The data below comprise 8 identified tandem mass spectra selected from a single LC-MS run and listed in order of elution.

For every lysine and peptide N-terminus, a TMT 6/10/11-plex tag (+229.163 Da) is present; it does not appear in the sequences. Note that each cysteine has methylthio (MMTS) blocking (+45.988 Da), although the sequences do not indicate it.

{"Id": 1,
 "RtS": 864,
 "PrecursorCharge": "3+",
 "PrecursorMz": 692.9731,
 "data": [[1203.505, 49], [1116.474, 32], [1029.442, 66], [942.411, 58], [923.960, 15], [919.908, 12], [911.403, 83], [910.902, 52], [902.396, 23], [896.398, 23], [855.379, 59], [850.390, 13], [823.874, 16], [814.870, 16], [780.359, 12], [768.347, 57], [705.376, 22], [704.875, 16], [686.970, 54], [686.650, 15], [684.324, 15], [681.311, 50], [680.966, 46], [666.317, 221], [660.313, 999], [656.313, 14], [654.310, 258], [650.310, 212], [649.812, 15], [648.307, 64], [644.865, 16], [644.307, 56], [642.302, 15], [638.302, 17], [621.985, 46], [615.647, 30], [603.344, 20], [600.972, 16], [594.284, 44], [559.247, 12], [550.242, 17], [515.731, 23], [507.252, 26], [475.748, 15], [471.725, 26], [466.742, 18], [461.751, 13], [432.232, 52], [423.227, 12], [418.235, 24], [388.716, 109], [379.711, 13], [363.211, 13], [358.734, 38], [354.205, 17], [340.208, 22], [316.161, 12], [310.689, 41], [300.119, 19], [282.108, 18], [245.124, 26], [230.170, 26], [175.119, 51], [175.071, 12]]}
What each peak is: 175.071 (int. SS), 175.119 (y1), 230.170 (intact tag), 245.124 (y2-NH3), 310.689 (b3^2), 316.161 (y3-NH3), 354.205 (b4^2), 388.716 (b5-H3PO4^2), 432.232 (b6-H3PO4^2), 475.748 (b7-H3PO4^2), 507.252 (y5), 515.731 (b7-H2O^2), 559.247 (b8-H2O^2), 594.284 (y6), 603.344 (b3-NH3), 649.812 (b11-H3PO4^2), 660.313 (parent-H3PO4^3), 681.311 (y7), 686.970 (parent-H2O^3), 768.347 (y8), 780.359 (b14-H3PO4^2), 823.874 (b15-H3PO4^2), 855.379 (y9), 942.411 (y10), 1029.442 (y11), 1116.474 (y12), 1203.505 (y13)
ID: SFRSS[+79.9663]SSSSSSSSSSASR [probable, 90%]; alternatively SFRS[+79.9663]SSSSSSSSSSSASR [unlikely, 10%]
Too few site-determining ions to place the modification firmly.
Modified residues: phosphorylation on S5; Chemical formula: C74[13C]4H131N25[15N]O38P; Share of listed intensity explained: 56%; Organism: Mus musculus

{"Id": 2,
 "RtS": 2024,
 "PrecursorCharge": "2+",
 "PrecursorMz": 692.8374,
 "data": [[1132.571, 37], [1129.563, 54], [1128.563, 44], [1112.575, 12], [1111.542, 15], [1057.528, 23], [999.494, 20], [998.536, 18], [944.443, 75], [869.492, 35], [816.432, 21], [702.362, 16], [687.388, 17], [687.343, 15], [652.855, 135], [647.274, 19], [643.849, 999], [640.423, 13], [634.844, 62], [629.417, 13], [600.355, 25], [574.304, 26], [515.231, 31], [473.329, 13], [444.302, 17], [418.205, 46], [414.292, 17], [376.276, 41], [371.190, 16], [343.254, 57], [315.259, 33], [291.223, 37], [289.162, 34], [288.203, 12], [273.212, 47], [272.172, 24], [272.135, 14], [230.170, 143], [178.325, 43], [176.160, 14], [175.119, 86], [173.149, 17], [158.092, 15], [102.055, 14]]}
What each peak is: 102.055 (Imm-E), 158.092 (y1-NH3), 175.119 (y1), 230.170 (intact tag), 288.203 (y2), 315.259 (a1), 343.254 (b1), 414.292 (b2), 600.355 (b4), 643.849 (parent-H3PO4^2), 687.343 (y6-H3PO4), 687.388 (b5), 816.432 (b6), 944.443 (y9-H3PO4), 999.494 (b8-H3PO4), 1112.575 (b9-H3PO4)
ID: LAGESES[+79.9663]NLR [confident, 99%]
Modified residues: phosphorylation on S7; Chemical formula: C51[13C]4H95N15[15N]O23P; Share of listed intensity explained: 63%; Organism: Mus musculus

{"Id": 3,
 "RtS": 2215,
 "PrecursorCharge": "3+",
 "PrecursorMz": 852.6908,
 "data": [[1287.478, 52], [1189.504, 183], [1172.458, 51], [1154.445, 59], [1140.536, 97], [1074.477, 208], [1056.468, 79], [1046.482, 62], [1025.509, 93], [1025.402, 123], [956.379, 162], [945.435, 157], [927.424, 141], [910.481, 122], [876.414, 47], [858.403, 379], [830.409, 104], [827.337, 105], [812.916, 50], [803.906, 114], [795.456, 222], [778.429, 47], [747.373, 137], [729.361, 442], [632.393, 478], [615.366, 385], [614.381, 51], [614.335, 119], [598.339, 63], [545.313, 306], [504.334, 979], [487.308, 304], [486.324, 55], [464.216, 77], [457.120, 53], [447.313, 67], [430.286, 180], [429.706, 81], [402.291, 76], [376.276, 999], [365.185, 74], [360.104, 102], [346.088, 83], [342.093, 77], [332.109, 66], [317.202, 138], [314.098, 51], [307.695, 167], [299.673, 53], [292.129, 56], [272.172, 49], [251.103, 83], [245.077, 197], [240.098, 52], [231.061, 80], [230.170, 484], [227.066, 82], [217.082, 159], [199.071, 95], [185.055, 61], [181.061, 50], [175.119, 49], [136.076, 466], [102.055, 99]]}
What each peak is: 102.055 (Imm-E), 136.076 (Imm-Y), 199.071 (int. ES-H2O), 217.082 (int. ES), 227.066 (int. DE-H2O), 230.170 (intact tag), 231.061 (int. DD), 245.077 (int. DE), 292.129 (int. YQ), 314.098 (int. DES-H2O), 317.202 (b1), 332.109 (int. DES), 342.093 (int. DED-H2O), 346.088 (int. DDD), 360.104 (int. DED), 376.276 (y1), 402.291 (a2), 430.286 (b2), 486.324 (y2-H2O), 487.308 (y2-NH3), 504.334 (y2), 545.313 (b3), 614.335 (b4-H3PO4), 614.381 (y3-H2O), 615.366 (y3-NH3), 632.393 (y3), 729.361 (b5-H3PO4), 778.429 (y4-NH3), 795.456 (y4), 827.337 (b5), 858.403 (b6-H3PO4), 910.481 (y5), 945.435 (b7-H3PO4), 956.379 (b6), 1025.402 (b7-H2O), 1025.509 (y6), 1074.477 (b8-H3PO4), 1140.536 (y7), 1154.445 (b8-H2O), 1172.458 (b8), 1189.504 (b9-H3PO4), 1287.478 (b9)
ID: SLDS[+79.9663]DESEDEDDDYQQK [confident, 99%]
Modified residues: phosphorylation on S4; Chemical formula: C95[13C]8H157N22[15N]2O49P; Share of listed intensity explained: 83%; Organism: Mus musculus

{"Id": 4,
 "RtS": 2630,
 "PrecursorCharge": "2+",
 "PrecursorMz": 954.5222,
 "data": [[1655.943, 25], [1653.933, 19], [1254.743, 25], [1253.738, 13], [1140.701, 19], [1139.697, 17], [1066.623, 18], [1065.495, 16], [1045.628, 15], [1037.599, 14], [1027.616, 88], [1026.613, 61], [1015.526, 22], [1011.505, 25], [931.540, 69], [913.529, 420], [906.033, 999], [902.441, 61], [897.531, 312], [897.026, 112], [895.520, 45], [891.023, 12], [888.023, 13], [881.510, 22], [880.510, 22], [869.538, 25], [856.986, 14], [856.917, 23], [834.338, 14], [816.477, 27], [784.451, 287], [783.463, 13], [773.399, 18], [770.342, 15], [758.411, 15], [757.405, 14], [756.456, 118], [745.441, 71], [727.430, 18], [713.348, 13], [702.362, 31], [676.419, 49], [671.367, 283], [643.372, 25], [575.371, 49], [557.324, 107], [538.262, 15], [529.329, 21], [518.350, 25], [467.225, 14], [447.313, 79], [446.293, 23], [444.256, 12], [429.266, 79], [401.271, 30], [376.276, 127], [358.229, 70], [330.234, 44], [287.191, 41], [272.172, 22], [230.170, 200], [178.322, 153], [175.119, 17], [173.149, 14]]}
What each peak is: 230.170 (intact tag), 287.191 (b1), 330.234 (a2), 358.229 (b2), 376.276 (y1), 401.271 (a3), 429.266 (b3), 447.313 (y2), 518.350 (y3), 529.329 (a4), 557.324 (b4), 575.371 (y4), 643.372 (a5), 671.367 (b5), 676.419 (y5), 745.441 (y6-H3PO4), 756.456 (a6), 784.451 (b6), 816.477 (y7-H3PO4), 869.538 (a7), 880.510 (b7-NH3), 881.510 (b7-NH3+i), 897.531 (b7), 913.529 (y8-H3PO4), 1011.505 (y8), 1026.613 (y9-H3PO4), 1139.697 (y10-H3PO4), 1140.701 (y10-H3PO4+i), 1253.738 (y11-H3PO4)
ID: GAAQNIIPAS[+79.9663]TGAAK [confident, 98%]
Modified residues: phosphorylation on S10; Chemical formula: C74[13C]8H141N20[15N]2O27P; Share of listed intensity explained: 57%

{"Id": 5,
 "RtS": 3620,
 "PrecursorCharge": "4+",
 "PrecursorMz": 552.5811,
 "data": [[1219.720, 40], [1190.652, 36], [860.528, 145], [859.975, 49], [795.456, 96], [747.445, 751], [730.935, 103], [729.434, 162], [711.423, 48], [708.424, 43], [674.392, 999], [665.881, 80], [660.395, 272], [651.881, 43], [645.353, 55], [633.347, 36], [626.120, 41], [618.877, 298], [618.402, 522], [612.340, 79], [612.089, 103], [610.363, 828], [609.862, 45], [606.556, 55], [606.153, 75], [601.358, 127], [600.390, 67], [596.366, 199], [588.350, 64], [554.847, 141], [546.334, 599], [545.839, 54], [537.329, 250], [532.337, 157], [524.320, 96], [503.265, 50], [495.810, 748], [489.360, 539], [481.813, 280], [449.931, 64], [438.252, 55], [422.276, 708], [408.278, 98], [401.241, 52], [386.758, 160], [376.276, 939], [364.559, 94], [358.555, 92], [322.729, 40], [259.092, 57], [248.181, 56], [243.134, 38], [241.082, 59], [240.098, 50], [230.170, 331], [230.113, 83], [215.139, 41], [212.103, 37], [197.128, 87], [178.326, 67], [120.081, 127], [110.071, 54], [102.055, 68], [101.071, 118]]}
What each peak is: 101.071 (Imm-Q), 102.055 (Imm-E), 120.081 (Imm-F), 212.103 (int. TQ-H2O), 215.139 (int. IE-CO), 230.113 (int. TQ), 230.170 (intact tag), 241.082 (int. EE-H2O), 243.134 (int. IE), 259.092 (int. EE), 322.729 (b2^2), 376.276 (y1), 386.758 (b3^2), 422.276 (b4^2), 489.360 (y2), 495.810 (b5^2), 537.329 (b6-H2O^2), 546.334 (b6^2), 600.390 (y3-H2O), 601.358 (b7-H2O^2), 610.363 (b7^2), 618.402 (y3), 665.881 (b8-NH3^2), 674.392 (b8^2), 729.434 (y4-H2O), 730.935 (b9^2), 747.445 (y4), 795.456 (b10^2), 859.975 (b11^2), 860.528 (y5), 1219.720 (b7)
ID: GKQAFTQQIEELK [confident, 99%]
Modified residues: only the fixed ones; Chemical formula: C91[13C]12H170N21[15N]3O28; Share of listed intensity explained: 75%

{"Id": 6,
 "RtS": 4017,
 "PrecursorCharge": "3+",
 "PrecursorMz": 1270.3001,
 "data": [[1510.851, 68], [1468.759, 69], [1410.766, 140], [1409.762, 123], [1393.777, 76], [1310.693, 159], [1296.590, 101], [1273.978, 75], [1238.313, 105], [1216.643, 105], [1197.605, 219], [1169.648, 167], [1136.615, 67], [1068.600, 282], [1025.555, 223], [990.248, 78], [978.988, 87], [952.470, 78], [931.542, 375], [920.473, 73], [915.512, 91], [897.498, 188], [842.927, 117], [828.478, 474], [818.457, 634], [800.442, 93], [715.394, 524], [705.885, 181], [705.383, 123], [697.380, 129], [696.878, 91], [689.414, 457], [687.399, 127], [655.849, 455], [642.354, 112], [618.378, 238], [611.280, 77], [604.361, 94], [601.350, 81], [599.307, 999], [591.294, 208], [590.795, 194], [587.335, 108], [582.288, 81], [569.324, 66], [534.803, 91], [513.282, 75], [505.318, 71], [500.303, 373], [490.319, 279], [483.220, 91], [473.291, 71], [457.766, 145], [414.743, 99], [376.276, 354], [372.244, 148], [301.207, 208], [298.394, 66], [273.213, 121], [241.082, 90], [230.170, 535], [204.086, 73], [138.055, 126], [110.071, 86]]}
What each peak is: 110.071 (Imm-H), 230.170 (intact tag), 273.213 (a1), 301.207 (b1), 372.244 (b2), 376.276 (y1), 457.766 (y6-NH3^2), 473.291 (y2-NH3), 490.319 (y2), 500.303 (b3), 534.803 (y7^2), 569.324 (b4-H2O), 587.335 (b4), 601.350 (y3-NH3), 618.378 (y3), 687.399 (a5), 689.414 (y4), 697.380 (b5-H2O), 715.394 (b5), 800.442 (y5-H2O), 818.457 (y5), 828.478 (b6), 897.498 (b7-H3PO4), 920.473 (y15-CH4SO^2), 931.542 (y6), 952.470 (y15^2), 1025.555 (b8-H3PO4), 1068.600 (y7), 1169.648 (y8), 1197.605 (b10-H3PO4), 1310.693 (b11-H3PO4), 1409.762 (b12-H3PO4), 1410.766 (b12-H3PO4+i), 1468.759 (y11-CH4SO)
ID: AAQSQLS[+79.9663]QGDLVVAIDGVNTDTM[+15.9949]THLEAQNK [confident, 99%]
Modified residues: phosphorylation on S7 and oxidation on M23; Chemical formula: C151[13C]8H265N42[15N]2O59PS; Share of listed intensity explained: 63%; Organism: Mus musculus

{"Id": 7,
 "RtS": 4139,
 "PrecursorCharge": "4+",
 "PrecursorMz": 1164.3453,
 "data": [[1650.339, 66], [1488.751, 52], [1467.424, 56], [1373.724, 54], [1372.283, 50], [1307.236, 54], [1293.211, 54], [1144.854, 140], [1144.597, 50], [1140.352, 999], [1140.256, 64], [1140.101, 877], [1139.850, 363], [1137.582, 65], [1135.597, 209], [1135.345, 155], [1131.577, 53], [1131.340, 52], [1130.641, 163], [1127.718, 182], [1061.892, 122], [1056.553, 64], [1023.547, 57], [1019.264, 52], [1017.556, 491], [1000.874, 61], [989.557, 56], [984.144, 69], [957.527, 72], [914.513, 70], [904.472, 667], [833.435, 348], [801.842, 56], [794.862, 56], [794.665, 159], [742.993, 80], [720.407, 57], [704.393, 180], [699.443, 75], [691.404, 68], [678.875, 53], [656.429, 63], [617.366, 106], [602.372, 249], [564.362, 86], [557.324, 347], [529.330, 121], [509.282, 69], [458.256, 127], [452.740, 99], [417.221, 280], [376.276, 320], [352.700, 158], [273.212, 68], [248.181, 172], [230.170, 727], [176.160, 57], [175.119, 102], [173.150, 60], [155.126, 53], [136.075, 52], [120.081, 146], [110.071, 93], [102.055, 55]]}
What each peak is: 102.055 (Imm-E), 120.081 (Imm-F), 230.170 (intact tag), 376.276 (y1), 458.256 (b3), 529.330 (a4), 557.324 (b4), 564.362 (y6^2), 602.372 (y3), 656.429 (y11^3), 699.443 (y12^3), 704.393 (b5), 742.993 (y7^2), 833.435 (b6), 904.472 (b7), 914.513 (y17^3), 957.527 (y18^3), 984.144 (y11^2), 989.557 (a8), 1017.556 (b8), 1127.718 (y6), 1130.641 (b9), 1139.850 (parent-H3PO4^4), 1140.101 (parent-H3PO4^4+i), 1140.352 (parent-H3PO4^4+2i), 1373.724 (b11), 1488.751 (b12)
ID: GGNVFEALIQDDS[+79.9663]EEEEEEEENRVLKPAKPEK [confident, 99%]
Modified residues: phosphorylation on S13; Chemical formula: C187[13C]16H326N45[15N]4O72P; Share of listed intensity explained: 68%; Organism: Mus musculus

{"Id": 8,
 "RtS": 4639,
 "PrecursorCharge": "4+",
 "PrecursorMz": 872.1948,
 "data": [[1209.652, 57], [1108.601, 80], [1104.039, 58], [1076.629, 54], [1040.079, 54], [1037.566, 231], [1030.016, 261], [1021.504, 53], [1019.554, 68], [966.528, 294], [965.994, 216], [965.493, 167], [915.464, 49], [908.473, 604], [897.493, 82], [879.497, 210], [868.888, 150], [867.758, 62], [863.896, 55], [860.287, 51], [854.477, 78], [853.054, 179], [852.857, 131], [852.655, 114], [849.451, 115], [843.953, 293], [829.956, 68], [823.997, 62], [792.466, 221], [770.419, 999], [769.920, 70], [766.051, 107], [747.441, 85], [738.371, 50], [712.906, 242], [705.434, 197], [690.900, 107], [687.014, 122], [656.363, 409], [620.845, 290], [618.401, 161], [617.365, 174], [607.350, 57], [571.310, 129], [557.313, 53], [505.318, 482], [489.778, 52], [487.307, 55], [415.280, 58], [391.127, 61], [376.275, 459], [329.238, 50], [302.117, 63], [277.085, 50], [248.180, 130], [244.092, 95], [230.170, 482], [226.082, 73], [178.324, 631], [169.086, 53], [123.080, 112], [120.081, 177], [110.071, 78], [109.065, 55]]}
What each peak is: 120.081 (Imm-F), 226.082 (int. EN-H2O), 230.170 (intact tag), 244.092 (int. EN), 277.085 (int. EM[+15.9949]), 376.275 (y1), 391.127 (int. NEM[+15.9949]), 415.280 (b3^2), 487.307 (y2-H2O), 489.778 (b4^2), 505.318 (y2), 571.310 (b5^2), 618.401 (y3), 620.845 (b6^2), 656.363 (b7^2), 705.434 (y4), 712.906 (b8^2), 770.419 (b9^2), 792.466 (y5), 843.953 (b10^2), 879.497 (y6), 908.473 (b11^2), 965.493 (b12^2), 965.994 (b12^2+i), 966.528 (y7), 1019.554 (y8-H2O), 1021.504 (b13-NH3^2), 1030.016 (b13^2), 1037.566 (y8), 1108.601 (y9), 1209.652 (y10)
ID: EKLCYVALDFENEM[+15.9949]ATAASSSSLEK [confident, 99%]
Modified residues: oxidation on M14; Chemical formula: C142[13C]12H248N31[15N]3O50S3; Share of listed intensity explained: 68%

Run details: The sample comes from Mus musculus. The peptides come from proteins digested with trypsin. Mass spectrometer used: Orbitrap Fusion Lumos.